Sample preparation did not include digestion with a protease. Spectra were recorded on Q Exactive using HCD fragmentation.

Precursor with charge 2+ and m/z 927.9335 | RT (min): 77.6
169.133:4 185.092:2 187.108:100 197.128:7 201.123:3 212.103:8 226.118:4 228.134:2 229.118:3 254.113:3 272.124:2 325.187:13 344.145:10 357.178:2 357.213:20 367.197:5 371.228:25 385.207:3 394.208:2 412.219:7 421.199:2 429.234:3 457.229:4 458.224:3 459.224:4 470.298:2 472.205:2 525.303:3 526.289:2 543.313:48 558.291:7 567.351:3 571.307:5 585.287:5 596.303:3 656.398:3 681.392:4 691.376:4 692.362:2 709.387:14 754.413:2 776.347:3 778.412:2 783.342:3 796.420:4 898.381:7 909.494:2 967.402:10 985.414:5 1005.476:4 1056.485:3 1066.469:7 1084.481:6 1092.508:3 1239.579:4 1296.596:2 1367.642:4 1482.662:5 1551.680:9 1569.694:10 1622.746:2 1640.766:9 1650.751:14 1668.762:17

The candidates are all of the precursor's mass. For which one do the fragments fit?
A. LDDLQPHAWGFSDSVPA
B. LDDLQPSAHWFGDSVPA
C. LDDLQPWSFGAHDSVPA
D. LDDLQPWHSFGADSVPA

Choice D, LDDLQPWHSFGADSVPA. Per candidate, the matched b and y ions number 9 for A, 9 for B, 9 for C and 13 for D.

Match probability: 0.99
Peaks accounted for: 187.11 = y2+ | 1668.76 = b15+ | 1650.75 = b15-H2O+ | 344.15 = b3+ | 1569.69 = b14+ | 1640.77 = a15+ | 1551.68 = b14-H2O+ | 197.13 = int VP | 585.29 = b5+ | 1482.66 = b13+ | 1239.58 = b10+ | 226.12 = int QP | 1005.48 = b8+ | 169.13 = int VP-CO | 1367.64 = b12+ | 457.23 = b4+ | 201.12 = a2+ | 229.12 = b2+ | 429.23 = a4+ | 1092.51 = b9+ | 776.35 = b14-H2O++ | 1296.60 = b11+ | 472.21 = int DDLQ | 421.20 = int PWH | 357.18 = int DLQ